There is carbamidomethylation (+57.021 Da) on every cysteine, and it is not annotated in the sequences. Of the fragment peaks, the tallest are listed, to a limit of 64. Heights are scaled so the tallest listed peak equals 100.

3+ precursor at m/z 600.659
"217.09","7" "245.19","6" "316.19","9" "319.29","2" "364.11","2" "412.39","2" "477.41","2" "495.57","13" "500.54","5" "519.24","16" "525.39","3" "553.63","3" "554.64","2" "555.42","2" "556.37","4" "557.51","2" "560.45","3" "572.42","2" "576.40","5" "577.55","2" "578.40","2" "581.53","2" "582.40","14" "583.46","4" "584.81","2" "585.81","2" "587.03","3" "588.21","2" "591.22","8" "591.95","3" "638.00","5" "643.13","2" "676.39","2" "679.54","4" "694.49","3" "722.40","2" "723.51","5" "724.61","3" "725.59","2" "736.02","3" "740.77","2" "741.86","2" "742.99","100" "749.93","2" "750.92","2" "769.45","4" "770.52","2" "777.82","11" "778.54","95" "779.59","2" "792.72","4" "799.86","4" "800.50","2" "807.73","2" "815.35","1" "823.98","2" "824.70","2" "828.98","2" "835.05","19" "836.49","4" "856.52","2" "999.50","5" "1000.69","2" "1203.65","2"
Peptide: MLAPIAPHIGEELWSK(+8.01)
Probability: 99%
Modifications: a heavy SILAC label on K16; Share of listed intensity explained: 64%; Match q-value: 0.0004; Protein's organism: Staphylococcus aureus
Matched peaks:
856.52 → y7
1203.65 → y10
638.00 → y11^2+
742.99 → y13^2+
495.57 → y13^3+
778.54 → y14^2+
519.24 → y14^3+
835.05 → y15^2+
245.19 → b2
316.19 → b3
769.45 → y14-H2O^2+
217.09 → a2

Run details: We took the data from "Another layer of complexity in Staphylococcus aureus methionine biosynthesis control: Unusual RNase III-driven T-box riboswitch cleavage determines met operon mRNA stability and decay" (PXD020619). Sample species: Staphylococcus aureus subsp. aureus str. Newman. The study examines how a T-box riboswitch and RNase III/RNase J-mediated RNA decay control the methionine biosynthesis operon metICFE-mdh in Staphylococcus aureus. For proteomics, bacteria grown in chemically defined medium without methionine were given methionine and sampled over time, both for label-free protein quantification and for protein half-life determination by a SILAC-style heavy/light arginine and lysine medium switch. The proteins had been digested by trypsin. For these spectra the fragmentation method was CID. MS2 resolution: low (0.5 m/z tolerance).